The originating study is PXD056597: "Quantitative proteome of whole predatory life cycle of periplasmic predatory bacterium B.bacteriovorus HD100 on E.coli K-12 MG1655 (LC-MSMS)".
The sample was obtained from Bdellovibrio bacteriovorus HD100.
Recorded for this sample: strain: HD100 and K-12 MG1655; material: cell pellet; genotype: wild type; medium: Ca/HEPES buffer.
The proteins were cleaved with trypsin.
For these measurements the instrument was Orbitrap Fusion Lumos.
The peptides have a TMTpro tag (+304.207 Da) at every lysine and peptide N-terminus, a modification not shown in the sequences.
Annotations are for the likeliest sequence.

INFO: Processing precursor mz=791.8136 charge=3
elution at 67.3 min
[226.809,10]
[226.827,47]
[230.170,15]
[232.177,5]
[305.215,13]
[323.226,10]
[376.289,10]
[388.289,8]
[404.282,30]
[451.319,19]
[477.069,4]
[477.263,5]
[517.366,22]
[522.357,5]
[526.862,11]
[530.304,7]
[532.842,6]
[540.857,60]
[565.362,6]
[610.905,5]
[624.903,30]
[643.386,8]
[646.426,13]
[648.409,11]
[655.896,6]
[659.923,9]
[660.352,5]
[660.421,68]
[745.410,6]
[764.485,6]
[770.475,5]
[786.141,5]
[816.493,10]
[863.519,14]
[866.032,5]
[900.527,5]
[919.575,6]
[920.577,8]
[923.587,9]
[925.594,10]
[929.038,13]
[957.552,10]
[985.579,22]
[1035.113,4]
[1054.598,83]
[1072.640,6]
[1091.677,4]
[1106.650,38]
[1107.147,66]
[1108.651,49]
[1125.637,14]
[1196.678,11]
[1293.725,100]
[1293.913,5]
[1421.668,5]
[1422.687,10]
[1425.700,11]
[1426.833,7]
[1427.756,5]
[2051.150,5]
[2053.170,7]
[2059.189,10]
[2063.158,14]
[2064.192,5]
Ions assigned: 530.304 is y6; 643.386 is y7; 900.527 is y10; 957.552 is y11; 1054.598 is y12; 1125.637 is y13; 1196.678 is y14; 1293.725 is y15; 863.519 is y16^2+; 929.038 is y17^2+; 985.579 is y18^2+; 404.282 is b1; 517.366 is b2; 648.409 is b3; 540.857 is b4^2+; 624.903 is b6^2+; 660.421 is b7^2+; 816.493 is b11^2+; 866.032 is b12^2+; 376.289 is a1; 786.141 is precursor-NH3^3+; 305.215 is intact tag
Call: VIMKPAAPGTGVIAGGAVR
Confidence: high, 99%
Alternatives: none
Modifications: only the fixed ones
Explained intensity: 53%
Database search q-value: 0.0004
Organism: Bdellovibrio bacteriovorus
Neutral mass: 2372.419 Da
Stretches of unproven order: T10-G11, A14-R19